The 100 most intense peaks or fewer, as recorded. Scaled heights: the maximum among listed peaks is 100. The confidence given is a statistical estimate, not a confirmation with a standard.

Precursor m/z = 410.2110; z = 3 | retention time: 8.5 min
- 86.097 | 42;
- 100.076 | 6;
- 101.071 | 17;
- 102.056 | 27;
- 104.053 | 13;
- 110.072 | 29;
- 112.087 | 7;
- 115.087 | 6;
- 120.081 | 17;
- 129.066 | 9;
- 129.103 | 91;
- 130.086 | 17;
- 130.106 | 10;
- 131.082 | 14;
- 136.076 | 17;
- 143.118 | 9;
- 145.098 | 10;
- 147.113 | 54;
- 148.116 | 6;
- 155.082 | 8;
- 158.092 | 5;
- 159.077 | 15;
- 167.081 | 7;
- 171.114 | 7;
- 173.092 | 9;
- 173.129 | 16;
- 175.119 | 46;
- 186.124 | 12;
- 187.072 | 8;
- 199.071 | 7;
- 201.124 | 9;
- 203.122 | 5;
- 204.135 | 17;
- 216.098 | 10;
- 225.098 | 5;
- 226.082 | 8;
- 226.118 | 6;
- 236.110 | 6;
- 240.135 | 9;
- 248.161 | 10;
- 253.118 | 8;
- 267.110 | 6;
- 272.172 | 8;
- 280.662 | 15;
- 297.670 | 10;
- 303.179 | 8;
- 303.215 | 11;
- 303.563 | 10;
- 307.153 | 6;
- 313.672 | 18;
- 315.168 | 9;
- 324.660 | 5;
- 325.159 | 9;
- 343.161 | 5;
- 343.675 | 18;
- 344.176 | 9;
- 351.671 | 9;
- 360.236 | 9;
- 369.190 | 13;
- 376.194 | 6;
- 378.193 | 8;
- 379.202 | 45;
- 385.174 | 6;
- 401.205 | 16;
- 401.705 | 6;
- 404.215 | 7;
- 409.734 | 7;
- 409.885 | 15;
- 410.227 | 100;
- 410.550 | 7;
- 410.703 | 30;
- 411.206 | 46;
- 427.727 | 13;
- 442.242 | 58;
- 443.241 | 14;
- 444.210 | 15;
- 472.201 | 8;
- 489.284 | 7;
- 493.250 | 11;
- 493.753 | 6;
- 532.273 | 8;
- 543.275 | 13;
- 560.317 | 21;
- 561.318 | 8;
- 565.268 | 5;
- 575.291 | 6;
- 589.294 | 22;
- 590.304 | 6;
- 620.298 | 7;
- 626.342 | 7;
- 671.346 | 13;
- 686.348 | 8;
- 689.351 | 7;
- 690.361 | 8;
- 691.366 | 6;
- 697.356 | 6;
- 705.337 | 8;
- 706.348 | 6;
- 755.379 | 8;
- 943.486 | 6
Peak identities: y1 +K (147.113), y2 +G (204.135), y5 +AQE (532.273), y6 +G (589.294), y7 +P (686.348), y7²⁺ (343.675), y11²⁺ (565.268), b5 (543.275), b7 +PG (697.356), y1-H2O (129.103), y1-NH3 (130.086), y2-H2O (186.124), y3-H2O (315.168), y4-NH3 (444.210), precursor-H2O³⁺ (404.215), Q immonium (101.071), E immonium (102.056), y1-H2O iso1 (130.106), y1 iso1 (148.116), y7²⁺ iso1 (344.176)
Best hit: VKGEEPGAQEGK - 99%
Formula: C51H85N15O20
Bond coverage: 6 of 11
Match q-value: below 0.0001
Neutral mass: 1227.611 Da

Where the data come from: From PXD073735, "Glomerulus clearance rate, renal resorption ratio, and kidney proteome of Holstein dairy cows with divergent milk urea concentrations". Organism: Bos taurus. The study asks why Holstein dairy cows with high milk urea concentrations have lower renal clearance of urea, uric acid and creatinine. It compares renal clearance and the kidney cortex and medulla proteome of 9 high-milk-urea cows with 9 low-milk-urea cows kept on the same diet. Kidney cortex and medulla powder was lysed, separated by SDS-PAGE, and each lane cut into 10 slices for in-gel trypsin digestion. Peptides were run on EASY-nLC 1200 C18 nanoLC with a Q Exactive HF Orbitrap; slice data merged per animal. Experimental condition: strain: German Holstein; material: kidney cortex and medulla; medium: total mixed ration, 15% crude protein. Protein cleavage by trypsin. Spectra were acquired on Q Exactive HF.